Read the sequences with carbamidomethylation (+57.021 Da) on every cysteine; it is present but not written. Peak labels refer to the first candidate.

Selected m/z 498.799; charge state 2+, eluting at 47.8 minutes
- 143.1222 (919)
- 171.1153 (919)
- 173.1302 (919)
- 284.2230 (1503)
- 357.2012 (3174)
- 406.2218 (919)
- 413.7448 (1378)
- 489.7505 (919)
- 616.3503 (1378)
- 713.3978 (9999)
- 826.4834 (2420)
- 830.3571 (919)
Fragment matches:
y5	616.3503
y6	713.3978
y6²⁺	357.2012
y7	826.4834
y7²⁺	413.7448
b2	171.1153
Putative peptide: GILPPLMQK
Confidence: good, 90%
Formula: C46H81N11O11S
Explained intensity: 76%
From protein: Mitochondrial nicotinamide adenine dinucleotide transporter SLC25A51 (Slc25a51, Q5HZI9)
Species: Mus musculus
Neutral mass: 995.583 Da
Residues whose order the peaks leave open: G1-I2, P5-K9

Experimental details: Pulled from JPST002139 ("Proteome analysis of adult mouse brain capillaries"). Material from Mus musculus was analysed. Conditions of this sample: time: adult. Peptides were generated by digestion with trypsin. These spectra were measured on TripleTOF 5600.